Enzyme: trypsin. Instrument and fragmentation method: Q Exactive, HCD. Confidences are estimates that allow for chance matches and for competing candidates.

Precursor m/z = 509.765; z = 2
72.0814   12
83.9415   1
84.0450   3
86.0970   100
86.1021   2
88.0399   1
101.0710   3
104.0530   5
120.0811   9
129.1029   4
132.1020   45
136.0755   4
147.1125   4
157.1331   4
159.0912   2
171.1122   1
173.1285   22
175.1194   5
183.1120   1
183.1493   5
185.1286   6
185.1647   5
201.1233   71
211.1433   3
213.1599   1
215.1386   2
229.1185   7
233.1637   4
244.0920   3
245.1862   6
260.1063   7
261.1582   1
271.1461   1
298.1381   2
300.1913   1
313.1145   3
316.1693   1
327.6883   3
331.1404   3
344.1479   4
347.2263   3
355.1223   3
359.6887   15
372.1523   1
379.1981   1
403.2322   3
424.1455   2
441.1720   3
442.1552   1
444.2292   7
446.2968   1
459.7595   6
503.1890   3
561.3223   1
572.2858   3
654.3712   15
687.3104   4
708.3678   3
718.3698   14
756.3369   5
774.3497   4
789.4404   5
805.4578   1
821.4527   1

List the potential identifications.
LAMQQDSLL
Assignment confidence: confident, 99%

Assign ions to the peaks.
84.05: imm(Q-NH3), 86.10: imm(L/I), 88.04: imm(D), 101.07: imm(Q), 104.05: imm(M), 132.10: y1, 157.13: a2, 173.13: SL-CO internal, 183.11: SL-H2O internal, 185.13: b2, 201.12: SL internal, 244.09: QD internal, 245.19: y2, 260.11: MQ internal, 316.17: b3, 372.15: QQD internal, 444.23: b4, 503.19: MQQD internal, 572.29: b5, 687.31: b6, 756.34: b7-H2O, 774.35: b7

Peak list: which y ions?
y1 and y2.